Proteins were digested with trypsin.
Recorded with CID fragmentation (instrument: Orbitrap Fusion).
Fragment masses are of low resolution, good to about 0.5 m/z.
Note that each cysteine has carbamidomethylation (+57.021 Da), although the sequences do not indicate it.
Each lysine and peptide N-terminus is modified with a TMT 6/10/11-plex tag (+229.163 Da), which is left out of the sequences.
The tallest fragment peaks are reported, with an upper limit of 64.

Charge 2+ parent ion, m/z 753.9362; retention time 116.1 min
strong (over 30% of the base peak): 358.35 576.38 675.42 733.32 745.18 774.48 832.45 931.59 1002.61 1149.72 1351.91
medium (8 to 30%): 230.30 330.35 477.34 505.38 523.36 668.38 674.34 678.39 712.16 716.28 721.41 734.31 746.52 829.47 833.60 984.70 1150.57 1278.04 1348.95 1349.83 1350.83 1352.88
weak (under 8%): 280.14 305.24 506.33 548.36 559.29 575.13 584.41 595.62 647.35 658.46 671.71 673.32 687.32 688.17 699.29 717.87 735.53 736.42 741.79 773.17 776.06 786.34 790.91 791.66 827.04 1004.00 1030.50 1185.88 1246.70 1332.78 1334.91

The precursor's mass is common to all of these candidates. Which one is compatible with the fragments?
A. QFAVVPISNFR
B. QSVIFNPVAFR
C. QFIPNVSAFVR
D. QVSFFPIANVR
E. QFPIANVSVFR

Answer A: QFAVVPISNFR. How many b and y ions match? 15 for A, 5 for B, 8 for C, 4 for D and 9 for E.

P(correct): 99%
Fragment matches:
305.24	y(2)-17
330.35	a(1)
358.35	b(1)
477.34	a(2)
505.38	b(2)
523.36	y(4)
548.36	a(3)
559.29	b(3)-17
576.38	b(3)
658.46	b(4)-17
675.42	b(4)
733.32	y(6)
734.31	y(6) 13C
745.18	precursor-18^2
746.52	a(5)
774.48	b(5)
832.45	y(7)
833.60	y(7) 13C
931.59	y(8)
984.70	b(7)
1002.61	y(9)
1149.72	y(10)
1150.57	y(10) 13C
1332.78	b(10)